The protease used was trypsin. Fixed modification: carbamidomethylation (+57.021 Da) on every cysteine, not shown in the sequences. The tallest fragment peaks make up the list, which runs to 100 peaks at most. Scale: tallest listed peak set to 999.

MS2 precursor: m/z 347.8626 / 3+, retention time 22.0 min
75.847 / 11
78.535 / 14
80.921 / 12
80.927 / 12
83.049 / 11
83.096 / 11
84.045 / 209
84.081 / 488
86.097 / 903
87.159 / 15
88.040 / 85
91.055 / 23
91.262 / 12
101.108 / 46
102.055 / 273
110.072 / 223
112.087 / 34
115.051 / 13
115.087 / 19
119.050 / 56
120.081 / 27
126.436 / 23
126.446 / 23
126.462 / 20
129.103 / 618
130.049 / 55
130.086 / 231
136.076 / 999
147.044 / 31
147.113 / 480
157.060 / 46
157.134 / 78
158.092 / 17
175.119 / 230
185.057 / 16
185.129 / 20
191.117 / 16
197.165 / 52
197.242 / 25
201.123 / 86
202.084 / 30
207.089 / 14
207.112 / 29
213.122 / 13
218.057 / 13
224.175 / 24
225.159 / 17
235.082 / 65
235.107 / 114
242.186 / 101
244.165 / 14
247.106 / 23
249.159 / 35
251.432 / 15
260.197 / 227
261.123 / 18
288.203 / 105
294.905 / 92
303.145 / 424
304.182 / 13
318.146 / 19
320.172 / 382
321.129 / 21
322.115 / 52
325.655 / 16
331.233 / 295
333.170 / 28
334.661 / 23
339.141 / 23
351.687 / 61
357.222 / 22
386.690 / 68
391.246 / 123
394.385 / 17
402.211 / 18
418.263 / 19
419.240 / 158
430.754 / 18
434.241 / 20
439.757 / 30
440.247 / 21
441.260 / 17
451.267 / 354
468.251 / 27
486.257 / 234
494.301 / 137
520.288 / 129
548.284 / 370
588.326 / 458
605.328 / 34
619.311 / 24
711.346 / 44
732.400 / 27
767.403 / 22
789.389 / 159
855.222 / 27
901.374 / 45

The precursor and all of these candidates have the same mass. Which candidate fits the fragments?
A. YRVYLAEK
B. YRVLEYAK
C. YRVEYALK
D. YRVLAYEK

C (YRVEYALK).

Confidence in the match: almost certain, 99%
Peak labels: 136.076 (imm. Y) | 86.097 (imm. L/I) | 129.103 (y_1-H2O) | 84.081 (imm. K-NH3) | 147.113 (y_1) | 303.145 (b_2-NH3) | 320.172 (b_2) | 548.284 (b_4) | 331.233 (y_3) | 102.055 (imm. E) | 130.086 (y_1-NH3) | 260.197 (y_2) | 84.045 (imm. E-H2O) | 419.240 (b_3) | 494.301 (y_4) | 520.288 (a_4) | 391.246 (a_3) | 235.107 (int. YA) | 242.186 (y_2-H2O) | 157.134 (int. AL-CO) | 101.108 (imm. K) | 711.346 (b_5) | 605.328 (y_5-H2O) | 112.087 (imm. R-NH3) | 439.757 (y_7^2) | 207.112 (int. YA-CO) | 185.129 (int. AL) | 430.754 (y_7-H2O^2) | 402.211 (b_3-NH3)